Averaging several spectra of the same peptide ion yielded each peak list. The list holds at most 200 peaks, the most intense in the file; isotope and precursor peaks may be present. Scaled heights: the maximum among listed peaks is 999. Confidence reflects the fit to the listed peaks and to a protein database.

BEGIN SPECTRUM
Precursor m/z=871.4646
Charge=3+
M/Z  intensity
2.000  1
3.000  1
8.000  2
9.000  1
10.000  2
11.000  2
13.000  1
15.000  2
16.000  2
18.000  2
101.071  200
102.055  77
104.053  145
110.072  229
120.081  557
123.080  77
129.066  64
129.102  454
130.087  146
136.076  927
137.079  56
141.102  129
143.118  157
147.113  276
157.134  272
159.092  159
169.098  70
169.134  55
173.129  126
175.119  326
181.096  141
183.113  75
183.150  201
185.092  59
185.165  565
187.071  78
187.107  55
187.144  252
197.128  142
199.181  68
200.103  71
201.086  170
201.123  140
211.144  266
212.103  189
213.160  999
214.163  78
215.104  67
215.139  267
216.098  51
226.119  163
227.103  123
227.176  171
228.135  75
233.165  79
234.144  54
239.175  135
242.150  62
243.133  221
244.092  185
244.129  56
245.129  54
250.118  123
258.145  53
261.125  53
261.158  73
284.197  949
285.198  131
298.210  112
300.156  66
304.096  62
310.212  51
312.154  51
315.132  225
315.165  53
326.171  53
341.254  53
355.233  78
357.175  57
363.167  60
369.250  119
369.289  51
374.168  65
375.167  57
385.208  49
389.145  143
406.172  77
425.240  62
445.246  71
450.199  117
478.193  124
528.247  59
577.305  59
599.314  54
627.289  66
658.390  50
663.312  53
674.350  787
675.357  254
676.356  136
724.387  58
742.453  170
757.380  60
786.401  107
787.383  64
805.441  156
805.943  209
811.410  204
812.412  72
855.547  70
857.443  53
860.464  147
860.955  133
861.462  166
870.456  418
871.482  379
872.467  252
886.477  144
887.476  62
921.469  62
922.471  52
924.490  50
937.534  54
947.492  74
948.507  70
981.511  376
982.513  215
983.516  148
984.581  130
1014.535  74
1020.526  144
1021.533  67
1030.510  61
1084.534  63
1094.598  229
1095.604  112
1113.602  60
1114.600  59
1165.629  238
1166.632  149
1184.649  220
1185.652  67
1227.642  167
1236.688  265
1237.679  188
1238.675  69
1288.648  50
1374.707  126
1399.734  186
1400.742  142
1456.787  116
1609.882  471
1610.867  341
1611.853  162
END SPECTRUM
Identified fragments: {"213.160": "b2", "284.197": "b3", "136.076": "immonium Y", "674.350": "y6", "185.165": "a2", "1609.882": "y15", "129.102": "y1-H2O", "981.511": "y9", "1610.867": "y15 M+1", "147.113": "y1", "215.139": "int LE-CO", "211.144": "int PL", "1236.688": "y12", "675.357": "y6 M+1", "1165.629": "y11", "1094.598": "y10", "110.072": "immonium H", "243.133": "int LE", "982.513": "y9 M+1", "805.943": "y15²⁺ M+1", "811.410": "y7", "183.150": "int PL-CO", "101.071": "immonium Q", "1237.679": "y12 M+1", "1399.734": "y13", "201.086": "int AE", "861.462": "y16-NH3²⁺ M+1", "226.119": "int QP", "1611.853": "y15 M+2", "805.441": "y15²⁺", "1166.632": "y11 M+1", "983.516": "y9 M+2", "860.464": "y16-H2O²⁺", "130.087": "y1-NH3", "104.053": "immonium M", "1400.742": "y13 M+1", "676.356": "y6 M+2", "860.955": "y16-NH3²⁺", "285.198": "b3 M+1", "369.250": "int LALA", "298.210": "int LAL", "1095.604": "y10 M+1", "214.163": "b2 M+1", "355.233": "int ALGL", "102.055": "immonium E", "812.412": "y7 M+1", "445.246": "int PLYA", "1238.675": "y12 M+2", "374.168": "int MLE", "242.150": "int ALG", "577.305": "y5", "528.247": "int PGMLE", "137.079": "immonium Y M+1", "245.129": "int ML", "258.145": "y2-H2O", "857.443": "b8-H2O", "924.490": "y8", "385.208": "int ALAE"}
Plausible peptides:
  VLALAEN[+0.9840]YQPLYAALGLHPGMLEK, confident, 98%
PTMs: deamidation on N7
Calculated monoisotopic mass: 2611.3720 Da
Share of listed intensity explained: 57%
Organism: Escherichia coli
Residues the ladder does not order: V1-L2, L4-Q9, P10-L11, G20-E23

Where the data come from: This one is from Escherichia coli. Fragmentation used: HCD.